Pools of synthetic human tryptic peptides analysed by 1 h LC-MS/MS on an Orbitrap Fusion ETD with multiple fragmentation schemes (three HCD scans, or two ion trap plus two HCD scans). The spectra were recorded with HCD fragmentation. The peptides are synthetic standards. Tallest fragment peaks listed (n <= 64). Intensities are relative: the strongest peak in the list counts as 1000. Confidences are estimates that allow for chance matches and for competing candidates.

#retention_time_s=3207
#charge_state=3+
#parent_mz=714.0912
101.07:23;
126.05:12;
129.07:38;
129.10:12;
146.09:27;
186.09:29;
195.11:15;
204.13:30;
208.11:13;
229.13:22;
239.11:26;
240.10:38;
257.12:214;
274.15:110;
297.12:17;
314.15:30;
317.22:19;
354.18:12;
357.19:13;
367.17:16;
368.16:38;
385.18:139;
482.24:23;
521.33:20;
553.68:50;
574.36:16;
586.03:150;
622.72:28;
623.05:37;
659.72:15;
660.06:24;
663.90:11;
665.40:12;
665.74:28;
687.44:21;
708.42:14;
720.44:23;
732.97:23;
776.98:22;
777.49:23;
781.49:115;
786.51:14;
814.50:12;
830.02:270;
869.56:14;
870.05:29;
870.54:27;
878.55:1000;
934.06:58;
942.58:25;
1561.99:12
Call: AGQQPPPPLRVNVVLSGLLGK
Posterior probability: 0.99
Other candidates: -
Modifications: none
Matched peaks: a2 = 101.07; b2 = 129.07; y1-H2O = 129.10; int GQ = 186.09; int PP = 195.11; y2 = 204.13; a3 = 229.13; b3-H2O = 239.11; b3-NH3 = 240.10; b3 = 257.12; int GQQ = 314.15; y3 = 317.22; int QQP = 354.18; a4 = 357.19; b4-H2O = 367.17; b4-NH3 = 368.16; b4 = 385.18; b5 = 482.24; y6 = 574.36; y7 = 687.44; parent-NH3^3 = 708.42; y14^2 = 732.97; y15^2 = 781.49; y8 = 786.51; y16^2 = 830.02; y17^2 = 878.55; y18-NH3^2 = 934.06; y18^2 = 942.58; y15 = 1561.99